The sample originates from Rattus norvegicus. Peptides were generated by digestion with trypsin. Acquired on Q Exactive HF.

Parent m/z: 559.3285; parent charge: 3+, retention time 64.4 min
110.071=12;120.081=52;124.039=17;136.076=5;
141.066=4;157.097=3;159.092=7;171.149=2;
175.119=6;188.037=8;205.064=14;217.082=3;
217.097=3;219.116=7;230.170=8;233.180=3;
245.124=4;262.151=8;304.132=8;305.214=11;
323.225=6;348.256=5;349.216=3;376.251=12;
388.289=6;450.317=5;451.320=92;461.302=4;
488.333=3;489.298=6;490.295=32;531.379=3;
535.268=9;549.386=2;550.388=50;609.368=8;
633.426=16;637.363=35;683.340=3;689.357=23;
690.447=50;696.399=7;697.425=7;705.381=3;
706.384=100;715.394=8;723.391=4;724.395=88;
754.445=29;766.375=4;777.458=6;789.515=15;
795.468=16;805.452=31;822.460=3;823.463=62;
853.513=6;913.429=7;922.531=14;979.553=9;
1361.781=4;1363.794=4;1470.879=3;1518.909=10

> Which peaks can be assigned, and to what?
y1 +K[+304.2071] = 451.32 | y2 +V = 550.39 | y3 +M[+15.9949] = 697.43 | y3 2+ = 349.22 | y4 +G = 754.45 | y5 +V = 853.51 | b1 +[+304.2071]-A = 376.25 | b2 +N = 490.30 | b3 +F = 637.36 | b4 +S = 724.40 | b5 +V = 823.46 | b6 +V = 922.53 | b7 +G = 979.55 | y3-CH4SO = 633.43 | y4-CH4SO = 690.45 | y5-CH4SO = 789.52 | b4-H2O = 706.38 | b5-H2O = 805.45 | a1 = 348.26 | a3 = 609.37 | a4 = 696.40 | a5 = 795.47 | internal-VG = 157.10 | internal-GM[+15.9949] = 205.06 | internal-VGM[+15.9949] = 304.13 | immonium F = 120.08 | tag ion = 305.21

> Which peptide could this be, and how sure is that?
[+304.2071]-ANFSVVGM[+15.9949]VK[+304.2071]
How sure: very strong

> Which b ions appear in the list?
b1, b2, b3, b4, b5, b6 and b7.

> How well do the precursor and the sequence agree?
Calculated m/z: 559.3281; error: +0.8 ppm.